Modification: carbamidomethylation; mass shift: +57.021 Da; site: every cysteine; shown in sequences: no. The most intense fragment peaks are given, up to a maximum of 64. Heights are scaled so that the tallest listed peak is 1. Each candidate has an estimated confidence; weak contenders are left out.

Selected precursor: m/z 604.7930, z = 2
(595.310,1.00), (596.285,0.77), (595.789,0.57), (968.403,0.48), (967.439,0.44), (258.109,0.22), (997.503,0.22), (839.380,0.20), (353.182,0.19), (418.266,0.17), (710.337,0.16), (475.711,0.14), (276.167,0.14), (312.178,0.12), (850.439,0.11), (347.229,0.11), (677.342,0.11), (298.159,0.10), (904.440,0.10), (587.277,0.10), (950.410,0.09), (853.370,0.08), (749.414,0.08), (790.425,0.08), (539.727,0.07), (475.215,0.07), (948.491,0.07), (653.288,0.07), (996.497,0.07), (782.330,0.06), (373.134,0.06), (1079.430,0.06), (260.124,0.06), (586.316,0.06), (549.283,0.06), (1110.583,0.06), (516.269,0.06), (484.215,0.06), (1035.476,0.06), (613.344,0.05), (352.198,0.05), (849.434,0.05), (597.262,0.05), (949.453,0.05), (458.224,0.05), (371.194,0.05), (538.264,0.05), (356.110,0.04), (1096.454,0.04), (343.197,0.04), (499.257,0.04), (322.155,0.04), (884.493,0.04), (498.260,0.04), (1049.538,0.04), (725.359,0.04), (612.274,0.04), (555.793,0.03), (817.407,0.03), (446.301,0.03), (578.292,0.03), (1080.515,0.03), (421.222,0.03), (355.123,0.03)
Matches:
* QIQEDPWHR - 99%
Modified residues: none; Elemental formula: C53H77N17O16; Calculated monoisotopic mass: 1207.5734 Da; Precursor error: -1.6 ppm; Backbone bonds with an ion: 7 of 8; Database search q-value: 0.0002; Organism: Myxococcus xanthus; Residues the ladder does not order: H8-R9
Assigned peaks:
(595.310,1.00) y4, (596.285,0.77) p-NH3++, (595.789,0.57) p-H2O++, (968.403,0.48) n/a, (967.439,0.44) y7, (258.109,0.22) int. QE, (997.503,0.22) n/a, (839.380,0.20) y6, (353.182,0.19) b3-NH3, (418.266,0.17) n/a, (710.337,0.16) y5, (475.711,0.14) y7-NH3++, (276.167,0.14) n/a, (312.178,0.12) y2, (850.439,0.11) n/a, (347.229,0.11) n/a, (677.342,0.11) n/a, (298.159,0.10) y4++, (904.440,0.10) n/a, (587.277,0.10) n/a, (950.410,0.09) y7-NH3, (853.370,0.08) n/a, (749.414,0.08) n/a, (790.425,0.08) n/a, (539.727,0.07) n/a, (475.215,0.07) y7-H2O++, (948.491,0.07) n/a, (653.288,0.07) n/a, (996.497,0.07) n/a, (782.330,0.06) n/a, (373.134,0.06) int. QED, (1079.430,0.06) n/a, (260.124,0.06) n/a, (586.316,0.06) n/a, (549.283,0.06) n/a, (1110.583,0.06) n/a, (516.269,0.06) n/a, (484.215,0.06) n/a, (1035.476,0.06) n/a, (613.344,0.05) n/a, (352.198,0.05) b3-H2O, (849.434,0.05) n/a, (597.262,0.05) n/a, (949.453,0.05) n/a, (458.224,0.05) n/a, (371.194,0.05) int. IQE, (538.264,0.05) n/a, (356.110,0.04) n/a, (1096.454,0.04) n/a, (343.197,0.04) n/a, (499.257,0.04) b4, (322.155,0.04) n/a, (884.493,0.04) n/a, (498.260,0.04) y3, (1049.538,0.04) n/a, (725.359,0.04) n/a, (612.274,0.04) n/a, (555.793,0.03) n/a, (817.407,0.03) n/a, (446.301,0.03) n/a, (578.292,0.03) n/a, (1080.515,0.03) y8, (421.222,0.03) n/a, (355.123,0.03) int. QED-H2O

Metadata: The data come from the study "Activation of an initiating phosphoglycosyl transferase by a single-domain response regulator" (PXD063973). The analysed material came from Myxococcus xanthus DK 1622. Recorded for this sample: strain: DK1622 background; material: cells. Protein digestion was performed with trypsin. Spectra from Orbitrap Exploris 480, fragmentation method HCD.